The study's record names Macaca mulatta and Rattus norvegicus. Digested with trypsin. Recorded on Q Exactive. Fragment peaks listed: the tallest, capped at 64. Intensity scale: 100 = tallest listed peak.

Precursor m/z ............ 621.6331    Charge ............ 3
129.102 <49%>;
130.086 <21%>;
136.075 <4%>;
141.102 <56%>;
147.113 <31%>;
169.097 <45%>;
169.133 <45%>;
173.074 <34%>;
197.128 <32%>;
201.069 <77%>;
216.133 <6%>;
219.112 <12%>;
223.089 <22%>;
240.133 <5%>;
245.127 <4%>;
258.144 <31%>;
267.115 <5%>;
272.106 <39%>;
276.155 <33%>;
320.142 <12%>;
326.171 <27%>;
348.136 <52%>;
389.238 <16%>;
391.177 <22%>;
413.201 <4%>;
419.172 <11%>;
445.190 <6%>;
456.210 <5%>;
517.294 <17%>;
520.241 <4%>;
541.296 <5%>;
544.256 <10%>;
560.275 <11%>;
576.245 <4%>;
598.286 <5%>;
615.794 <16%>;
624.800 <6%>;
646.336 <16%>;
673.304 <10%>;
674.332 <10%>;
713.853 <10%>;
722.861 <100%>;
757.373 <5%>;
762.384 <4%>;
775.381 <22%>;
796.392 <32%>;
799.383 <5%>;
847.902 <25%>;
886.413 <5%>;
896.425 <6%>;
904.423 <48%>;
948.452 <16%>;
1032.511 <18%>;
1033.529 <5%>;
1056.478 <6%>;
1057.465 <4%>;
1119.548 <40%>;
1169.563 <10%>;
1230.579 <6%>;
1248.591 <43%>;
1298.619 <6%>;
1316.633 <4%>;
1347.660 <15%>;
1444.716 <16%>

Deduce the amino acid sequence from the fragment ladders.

The neutral mass is 1861.877 Da for the 3+ precursor at m/z 621.6331.

The y series is read from the C-terminus and starts from water plus a proton (19.018):
y1 147.113: +128.095 = K
y2 276.155: +129.042 = E
y3 389.238: +113.083 = L/I
y4 517.294: +128.056 = Q
y5 646.336: +129.042 = E
y6 775.381: +129.045 = E
y7 904.423: +129.042 = E
y8 1032.511: +128.088 = K
y9 1119.548: +87.037 = S
y10 1248.591: +129.043 = E
y11 1347.660: +99.069 = V
y12 1444.716: +97.056 = P
Gap between the last y ion and the whole peptide (MH+): 418.17 = a gap (residues unknown)

The b ions, taken from the N-terminus, build up from a proton (1.007):
b2 169.097: +168.090 = possibly A + P (order not shown)
b3 272.106: +103.009 = C
b4 419.172: +147.066 = F

Combined: {168.090}CFPVESKEEEQLEK. These steps give only the mass of each gap. L is written for L/I.

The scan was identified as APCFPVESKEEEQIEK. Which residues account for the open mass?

AP weighs 168.090, for the gap of 168.090.
The whole peptide comes to 1861.877 Da, against 1861.877 measured.

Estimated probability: 99%
Annotated peaks: {"y1-H2O": 129.102, "y1-NH3": 130.086, "a2": 141.102, "y1": 147.113, "b2": 169.097, "PV-CO internal": 169.133, "PC-CO internal": 173.074, "PV internal": 197.128, "PC internal": 201.069, "SK internal": 216.133, "FP internal": 245.127, "y2-H2O": 258.144, "b3": 272.106, "y2": 276.155, "PVE internal": 326.171, "PCF internal": 348.136, "y3": 389.238, "a4": 391.177, "PVES internal": 413.201, "b4": 419.172, "PCFP internal": 445.190, "y4": 517.294, "PVESK internal": 541.296, "PCFPV internal": 544.256, "y9^2+": 560.275, "y10-H2O^2+": 615.794, "y10^2+": 624.800, "y5": 646.336, "PCFPVE internal": 673.304, "y11^2+": 674.332, "y12-H2O^2+": 713.853, "y12^2+": 722.861, "y6-H2O": 757.373, "y6": 775.381, "y13^2+": 796.392, "y14^2+": 847.902, "y7-H2O": 886.413, "y15^2+": 896.425, "y7": 904.423, "y8": 1032.511, "y9": 1119.548, "y10-H2O": 1230.579, "y10": 1248.591, "y11": 1347.660, "y12": 1444.716}